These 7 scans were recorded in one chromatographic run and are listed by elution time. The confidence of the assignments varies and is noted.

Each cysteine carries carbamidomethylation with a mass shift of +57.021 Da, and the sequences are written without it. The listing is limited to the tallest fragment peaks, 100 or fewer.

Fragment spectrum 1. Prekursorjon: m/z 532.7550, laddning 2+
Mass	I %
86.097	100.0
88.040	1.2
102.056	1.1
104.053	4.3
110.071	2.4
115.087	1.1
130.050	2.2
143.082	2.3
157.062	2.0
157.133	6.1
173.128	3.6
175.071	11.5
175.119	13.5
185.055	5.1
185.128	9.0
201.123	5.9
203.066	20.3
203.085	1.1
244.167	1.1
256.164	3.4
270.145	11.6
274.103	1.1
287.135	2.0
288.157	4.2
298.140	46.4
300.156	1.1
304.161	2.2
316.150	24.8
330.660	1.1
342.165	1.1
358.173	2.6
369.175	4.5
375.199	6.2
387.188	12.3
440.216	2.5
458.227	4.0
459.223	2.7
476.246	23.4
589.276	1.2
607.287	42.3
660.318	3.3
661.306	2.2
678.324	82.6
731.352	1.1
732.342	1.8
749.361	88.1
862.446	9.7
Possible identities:
1. DSLAAMTAER | 99%
Mods: none
Interpreted peaks: 175.119 is y1, 304.161 is y2, 375.199 is y3, 476.246 is y4, 607.287 is y5, 678.324 is y6, 749.361 is y7, 862.446 is y8, 203.066 is b2, 316.150 is b3, 387.188 is b4, 458.227 is b5, 287.135 is y2-17, 358.173 is y3-17, 459.223 is y4-17, 660.318 is y6-18, 330.660 is y6-18^2, 731.352 is y7-18, 732.342 is y7-17, 185.055 is b2-18, 298.140 is b3-18, 369.175 is b4-18, 440.216 is b5-18, 88.040 is a1, 175.071 is a2, 288.157 is a3, 115.087 is int AA-28, 143.082 is int AA, 157.133 is int LA-28, 173.128 is int SL-28, 185.128 is int LA, 201.123 is int SL, 203.085 is int AM, 256.164 is int LAA, 86.097 is Imm-L/I, 102.056 is Imm-E, 104.053 is Imm-M

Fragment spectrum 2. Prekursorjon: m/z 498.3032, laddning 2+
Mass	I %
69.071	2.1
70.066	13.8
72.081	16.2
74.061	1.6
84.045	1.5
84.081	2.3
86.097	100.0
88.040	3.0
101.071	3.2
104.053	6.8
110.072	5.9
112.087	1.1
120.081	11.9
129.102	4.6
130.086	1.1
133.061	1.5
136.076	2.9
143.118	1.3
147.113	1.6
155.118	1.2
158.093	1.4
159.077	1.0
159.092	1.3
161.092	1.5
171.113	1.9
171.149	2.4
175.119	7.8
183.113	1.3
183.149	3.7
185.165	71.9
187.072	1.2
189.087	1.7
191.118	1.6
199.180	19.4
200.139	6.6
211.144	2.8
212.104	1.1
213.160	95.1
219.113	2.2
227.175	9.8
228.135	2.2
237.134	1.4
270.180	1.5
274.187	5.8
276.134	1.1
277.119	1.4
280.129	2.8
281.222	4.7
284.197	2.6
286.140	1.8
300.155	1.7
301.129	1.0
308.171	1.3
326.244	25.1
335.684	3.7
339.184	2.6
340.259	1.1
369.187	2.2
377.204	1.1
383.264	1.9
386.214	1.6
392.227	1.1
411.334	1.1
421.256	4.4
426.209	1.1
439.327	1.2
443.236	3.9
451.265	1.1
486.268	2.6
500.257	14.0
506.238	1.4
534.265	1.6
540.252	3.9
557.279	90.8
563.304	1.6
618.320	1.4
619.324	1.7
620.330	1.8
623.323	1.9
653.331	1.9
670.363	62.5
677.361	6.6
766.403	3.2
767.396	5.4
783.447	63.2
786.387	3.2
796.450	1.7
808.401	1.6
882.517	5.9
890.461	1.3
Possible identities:
1. IVILGGGPNR | 99%
Mods: none
Interpreted peaks: 175.119 is y1, 386.214 is y3, 443.236 is y4, 500.257 is y5, 557.279 is y6, 670.363 is y7, 335.684 is y7^2, 783.447 is y8, 392.227 is y8^2, 882.517 is y9, 213.160 is b2, 326.244 is b3, 439.327 is b4, 158.093 is y1-17, 369.187 is y3-17, 426.209 is y4-17, 540.252 is y6-17, 653.331 is y7-17, 185.165 is a2, 411.334 is a4, 143.118 is int LG-28, 171.113 is int LG, 199.180 is int IL-28, 212.104 is int PN, 227.175 is int IL, 228.135 is int LGG, 284.197 is int ILG, 383.264 is int VILG, 70.066 is Imm-P, 72.081 is Imm-V, 86.097 is Imm-L/I, 112.087 is Imm-R-17

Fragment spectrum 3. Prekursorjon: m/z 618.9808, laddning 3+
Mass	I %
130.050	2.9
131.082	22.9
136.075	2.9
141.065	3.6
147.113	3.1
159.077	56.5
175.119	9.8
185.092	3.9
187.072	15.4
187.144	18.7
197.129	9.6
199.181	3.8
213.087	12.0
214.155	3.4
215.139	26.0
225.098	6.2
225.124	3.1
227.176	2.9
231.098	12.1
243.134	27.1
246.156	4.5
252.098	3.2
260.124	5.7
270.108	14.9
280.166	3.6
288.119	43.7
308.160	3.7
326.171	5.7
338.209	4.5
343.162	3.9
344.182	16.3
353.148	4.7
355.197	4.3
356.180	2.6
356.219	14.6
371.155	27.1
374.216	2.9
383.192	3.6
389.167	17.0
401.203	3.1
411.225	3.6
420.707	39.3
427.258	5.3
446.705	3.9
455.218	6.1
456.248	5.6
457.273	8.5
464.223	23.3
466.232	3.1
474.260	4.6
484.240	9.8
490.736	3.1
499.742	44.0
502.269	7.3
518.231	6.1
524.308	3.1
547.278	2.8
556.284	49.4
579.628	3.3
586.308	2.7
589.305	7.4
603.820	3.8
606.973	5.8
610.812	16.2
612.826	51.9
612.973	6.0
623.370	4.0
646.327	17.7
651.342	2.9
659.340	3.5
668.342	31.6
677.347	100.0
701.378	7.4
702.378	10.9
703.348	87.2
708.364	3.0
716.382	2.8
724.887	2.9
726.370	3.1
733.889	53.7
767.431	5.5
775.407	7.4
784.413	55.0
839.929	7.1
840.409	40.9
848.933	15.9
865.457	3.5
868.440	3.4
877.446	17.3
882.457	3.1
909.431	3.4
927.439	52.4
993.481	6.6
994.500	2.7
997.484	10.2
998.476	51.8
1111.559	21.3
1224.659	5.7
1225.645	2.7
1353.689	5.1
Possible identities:
1. TGETIELLASHGGSGAQAR | 99%
Mods: none
Interpreted peaks: 175.119 is y1, 246.156 is y2, 374.216 is y3, 502.269 is y5, 589.305 is y6, 646.327 is y7, 703.348 is y8, 840.409 is y9, 420.707 is y9^2, 927.439 is y10, 464.223 is y10^2, 998.476 is y11, 499.742 is y11^2, 1111.559 is y12, 556.284 is y12^2, 612.826 is y13^2, 733.889 is y15^2, 784.413 is y16^2, 848.933 is y17^2, 877.446 is y18^2, 159.077 is b2, 288.119 is b3, 389.167 is b4, 909.431 is y10-18, 455.218 is y10-18^2, 490.736 is y11-18^2, 547.278 is y12-18^2, 603.820 is y13-18^2, 724.887 is y15-18^2, 775.407 is y16-18^2, 839.929 is y17-18^2, 868.440 is y18-18^2, 141.065 is b2-18, 270.108 is b3-18, 371.155 is b4-18, 484.240 is b5-18, 726.370 is b7-18, 131.082 is a2, 260.124 is a3, 612.973 is p-18^3, 187.072 is int GE, 187.144 is int TI-28, 197.129 is int TI-18, 199.181 is int LL-28, 213.087 is int ET-18, 215.139 is int TI, 225.098 is int SH, 225.124 is int IE-18, 227.176 is int LL, 231.098 is int ET, 243.134 is int IE, 326.171 is int ETI-18, 338.209 is int IEL-18, 344.182 is int ETI, 356.219 is int IEL, 401.203 is int GETI, 427.258 is int ELLA

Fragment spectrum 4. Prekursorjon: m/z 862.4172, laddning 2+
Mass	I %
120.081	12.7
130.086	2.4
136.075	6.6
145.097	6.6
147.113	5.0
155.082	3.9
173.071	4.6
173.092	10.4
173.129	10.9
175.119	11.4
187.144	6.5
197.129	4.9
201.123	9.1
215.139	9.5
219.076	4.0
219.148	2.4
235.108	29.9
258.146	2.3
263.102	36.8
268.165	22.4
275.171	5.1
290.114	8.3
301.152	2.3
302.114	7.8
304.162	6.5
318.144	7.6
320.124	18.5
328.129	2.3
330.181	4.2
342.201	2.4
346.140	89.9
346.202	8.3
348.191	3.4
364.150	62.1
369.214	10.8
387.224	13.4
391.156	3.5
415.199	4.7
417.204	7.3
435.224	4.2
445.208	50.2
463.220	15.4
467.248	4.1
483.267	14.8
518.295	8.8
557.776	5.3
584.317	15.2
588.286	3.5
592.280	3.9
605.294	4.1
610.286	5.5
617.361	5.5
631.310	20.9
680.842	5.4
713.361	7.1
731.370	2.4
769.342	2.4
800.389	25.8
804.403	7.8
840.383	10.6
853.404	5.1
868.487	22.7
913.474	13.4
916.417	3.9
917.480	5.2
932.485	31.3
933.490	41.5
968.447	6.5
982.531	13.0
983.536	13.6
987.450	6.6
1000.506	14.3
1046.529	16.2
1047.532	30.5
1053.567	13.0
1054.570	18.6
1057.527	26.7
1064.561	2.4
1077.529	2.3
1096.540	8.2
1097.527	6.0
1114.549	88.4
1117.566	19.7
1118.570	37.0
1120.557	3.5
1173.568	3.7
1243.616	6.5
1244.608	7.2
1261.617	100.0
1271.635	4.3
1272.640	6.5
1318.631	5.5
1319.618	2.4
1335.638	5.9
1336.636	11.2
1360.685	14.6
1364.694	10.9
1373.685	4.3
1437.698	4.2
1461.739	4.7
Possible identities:
1. DFTVFGGSLSETHAQK | 99%
Mods: none
Interpreted peaks: 147.113 is y1, 275.171 is y2, 483.267 is y4, 584.317 is y5, 713.361 is y6, 800.389 is y7, 913.474 is y8, 1000.506 is y9, 1057.527 is y10, 1114.549 is y11, 557.776 is y11^2, 1261.617 is y12, 631.310 is y12^2, 1360.685 is y13, 680.842 is y13^2, 1461.739 is y14, 731.370 is y14^2, 263.102 is b2, 364.150 is b3, 463.220 is b4, 610.286 is b5, 130.086 is y1-17, 258.146 is y2-17, 1096.540 is y11-18, 1097.527 is y11-17, 1243.616 is y12-18, 346.140 is b3-18, 445.208 is b4-18, 592.280 is b5-18, 235.108 is a2, 435.224 is a4, 173.129 is int TV-28, 201.123 is int TV, 330.181 is int FTV-18, 348.191 is int FTV, 120.081 is Imm-F

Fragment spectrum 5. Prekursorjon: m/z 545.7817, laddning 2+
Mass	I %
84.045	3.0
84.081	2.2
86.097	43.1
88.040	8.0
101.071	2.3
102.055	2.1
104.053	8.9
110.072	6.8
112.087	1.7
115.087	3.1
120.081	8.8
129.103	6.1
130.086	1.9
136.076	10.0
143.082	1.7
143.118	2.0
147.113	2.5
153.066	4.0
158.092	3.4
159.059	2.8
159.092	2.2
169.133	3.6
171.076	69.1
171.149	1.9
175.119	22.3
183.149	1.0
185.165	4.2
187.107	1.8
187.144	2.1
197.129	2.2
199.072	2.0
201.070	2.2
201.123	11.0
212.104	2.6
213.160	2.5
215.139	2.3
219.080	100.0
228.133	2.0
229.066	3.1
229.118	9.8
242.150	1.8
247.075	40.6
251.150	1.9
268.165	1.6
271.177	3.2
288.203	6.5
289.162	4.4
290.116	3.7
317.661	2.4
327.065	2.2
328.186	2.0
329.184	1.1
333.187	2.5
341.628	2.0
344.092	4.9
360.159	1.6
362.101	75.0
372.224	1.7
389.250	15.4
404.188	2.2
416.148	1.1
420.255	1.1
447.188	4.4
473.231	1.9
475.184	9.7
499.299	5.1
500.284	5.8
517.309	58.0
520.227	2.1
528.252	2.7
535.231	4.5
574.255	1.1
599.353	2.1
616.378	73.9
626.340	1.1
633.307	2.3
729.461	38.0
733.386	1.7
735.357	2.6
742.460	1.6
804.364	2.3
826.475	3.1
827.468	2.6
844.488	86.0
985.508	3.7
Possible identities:
1. DMDIVQTLR | 45%
2. DMDLVQTLR | 45%
These differ only by I and L, which have the same mass.
Interpreted peaks for the first candidate: 175.119 is y1, 288.203 is y2, 389.250 is y3, 517.309 is y4, 616.378 is y5, 729.461 is y6, 844.488 is y7, 247.075 is b2, 362.101 is b3, 475.184 is b4, 574.255 is b5, 158.092 is y1-17, 271.177 is y2-17, 372.224 is y3-17, 499.299 is y4-18, 500.284 is y4-17, 599.353 is y5-17, 826.475 is y7-18, 827.468 is y7-17, 229.066 is b2-18, 344.092 is b3-18, 88.040 is a1, 219.080 is a2, 447.188 is a4, 185.165 is int IV-28, 187.144 is int TL-28, 197.129 is int TL-18, 201.123 is int DI-28, 213.160 is int IV, 215.139 is int TL, 228.133 is int VQ, 229.118 is int DI, 328.186 is int DIV, 329.184 is int VQT, 360.159 is int MDI, 84.045 is Imm-Q-17, 86.097 is Imm-L/I, 101.071 is Imm-Q, 104.053 is Imm-M, 112.087 is Imm-R-17

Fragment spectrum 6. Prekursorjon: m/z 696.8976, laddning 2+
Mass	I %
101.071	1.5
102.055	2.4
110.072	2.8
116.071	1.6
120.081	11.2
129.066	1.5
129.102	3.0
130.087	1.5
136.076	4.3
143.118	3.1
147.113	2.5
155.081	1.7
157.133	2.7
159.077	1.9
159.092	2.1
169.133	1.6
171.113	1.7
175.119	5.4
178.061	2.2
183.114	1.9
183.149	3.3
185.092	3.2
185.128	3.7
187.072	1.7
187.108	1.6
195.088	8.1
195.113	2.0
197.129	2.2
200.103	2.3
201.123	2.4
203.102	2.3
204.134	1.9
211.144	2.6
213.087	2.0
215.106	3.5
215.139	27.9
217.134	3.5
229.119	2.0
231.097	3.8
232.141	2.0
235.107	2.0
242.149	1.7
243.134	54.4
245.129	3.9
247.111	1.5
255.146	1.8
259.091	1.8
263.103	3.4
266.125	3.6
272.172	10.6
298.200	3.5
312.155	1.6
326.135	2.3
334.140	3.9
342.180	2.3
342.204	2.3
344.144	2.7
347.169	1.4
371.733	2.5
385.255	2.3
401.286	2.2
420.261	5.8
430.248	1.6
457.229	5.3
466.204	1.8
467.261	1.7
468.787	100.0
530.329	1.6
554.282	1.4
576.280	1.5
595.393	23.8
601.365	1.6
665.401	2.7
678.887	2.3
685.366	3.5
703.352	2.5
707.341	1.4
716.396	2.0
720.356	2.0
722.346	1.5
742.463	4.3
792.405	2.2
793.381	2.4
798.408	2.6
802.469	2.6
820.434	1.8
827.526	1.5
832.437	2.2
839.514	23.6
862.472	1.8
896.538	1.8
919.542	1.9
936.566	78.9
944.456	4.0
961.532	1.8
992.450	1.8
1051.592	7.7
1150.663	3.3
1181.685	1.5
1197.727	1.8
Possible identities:
1. LEVDPPFPIIPR | 99%
Mods: none
Interpreted peaks: 175.119 is y1, 272.172 is y2, 385.255 is y3, 595.393 is y5, 742.463 is y6, 371.733 is y6^2, 839.514 is y7, 420.261 is y7^2, 936.566 is y8, 468.787 is y8^2, 1051.592 is y9, 1150.663 is y10, 243.134 is b2, 342.204 is b3, 457.229 is b4, 554.282 is b5, 798.408 is b7, 255.146 is y2-17, 919.542 is y8-17, 215.139 is a2, 183.149 is int PI-28, 185.092 is int DP-28, 195.113 is int PP, 201.123 is int EV-28, 211.144 is int PI, 213.087 is int DP, 217.134 is int PF-28, 229.119 is int EV, 245.129 is int PF, 312.155 is int VDP, 326.135 is int EVD-18, 342.180 is int PPF, 344.144 is int EVD, 665.401 is int PPFPII, 102.055 is Imm-E, 120.081 is Imm-F

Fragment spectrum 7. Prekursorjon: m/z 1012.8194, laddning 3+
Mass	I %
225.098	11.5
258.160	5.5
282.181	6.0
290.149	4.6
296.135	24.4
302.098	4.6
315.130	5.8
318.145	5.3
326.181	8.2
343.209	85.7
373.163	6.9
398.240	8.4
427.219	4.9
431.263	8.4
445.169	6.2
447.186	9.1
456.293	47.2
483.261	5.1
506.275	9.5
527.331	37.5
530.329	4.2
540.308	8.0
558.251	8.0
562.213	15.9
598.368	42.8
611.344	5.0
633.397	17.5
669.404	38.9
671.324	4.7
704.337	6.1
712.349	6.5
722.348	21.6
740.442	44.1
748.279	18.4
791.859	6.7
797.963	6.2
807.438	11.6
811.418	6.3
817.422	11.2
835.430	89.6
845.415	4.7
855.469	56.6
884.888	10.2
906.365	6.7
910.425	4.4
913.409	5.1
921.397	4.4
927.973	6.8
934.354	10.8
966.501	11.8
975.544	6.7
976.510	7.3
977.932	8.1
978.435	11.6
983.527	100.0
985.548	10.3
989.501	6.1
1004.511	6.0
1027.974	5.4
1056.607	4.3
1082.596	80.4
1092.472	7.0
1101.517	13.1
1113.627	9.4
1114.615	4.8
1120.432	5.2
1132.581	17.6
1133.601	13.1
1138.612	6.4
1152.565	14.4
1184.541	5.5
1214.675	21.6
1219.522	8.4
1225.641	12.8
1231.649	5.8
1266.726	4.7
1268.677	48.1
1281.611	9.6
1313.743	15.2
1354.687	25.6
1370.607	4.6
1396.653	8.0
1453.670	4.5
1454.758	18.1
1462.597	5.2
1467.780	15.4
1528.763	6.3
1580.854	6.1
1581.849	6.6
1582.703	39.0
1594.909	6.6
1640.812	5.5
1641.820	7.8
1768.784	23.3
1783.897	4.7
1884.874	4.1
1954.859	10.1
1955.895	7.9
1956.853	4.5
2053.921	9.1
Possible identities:
1. SHAPISELPGYEDGEWWVQDAAAALPAR | 99%
Mods: none
Interpreted peaks: 343.209 is y3, 456.293 is y4, 527.331 is y5, 598.368 is y6, 669.404 is y7, 740.442 is y8, 855.469 is y9, 983.527 is y10, 1082.596 is y11, 1268.677 is y12, 1454.758 is y13, 1640.812 is y15, 1884.874 is y17, 1101.517 is y20^2, 225.098 is b2, 296.135 is b3, 506.275 is b5, 722.348 is b7, 835.430 is b8, 989.501 is b10, 1152.565 is b11, 1281.611 is b12, 1453.670 is b14, 1582.703 is b15, 791.859 is b15^2, 1768.784 is b16, 884.888 is b16^2, 1954.859 is b17, 977.932 is b17^2, 2053.921 is b18, 1184.541 is b21^2, 326.181 is y3-17, 966.501 is y10-17, 483.261 is y10-18^2, 704.337 is b7-18, 817.422 is b8-18, 807.438 is a8, 282.181 is int API, 302.098 is int EDG, 315.130 is int QDA, 318.145 is int PGY, 373.163 is int WW, 427.219 is int PISE, 447.186 is int PGYE, 562.213 is int PGYED, 978.435 is b17^2 M+1, 1641.820 is y15 M+1

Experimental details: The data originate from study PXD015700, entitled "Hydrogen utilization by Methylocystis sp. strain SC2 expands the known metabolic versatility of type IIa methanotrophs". The sample was prepared from Methylocystis hydrogenophila. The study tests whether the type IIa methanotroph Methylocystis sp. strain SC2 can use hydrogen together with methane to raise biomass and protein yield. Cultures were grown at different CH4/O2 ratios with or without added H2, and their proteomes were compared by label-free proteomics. Protease: trypsin. Spectra were acquired on Q Exactive.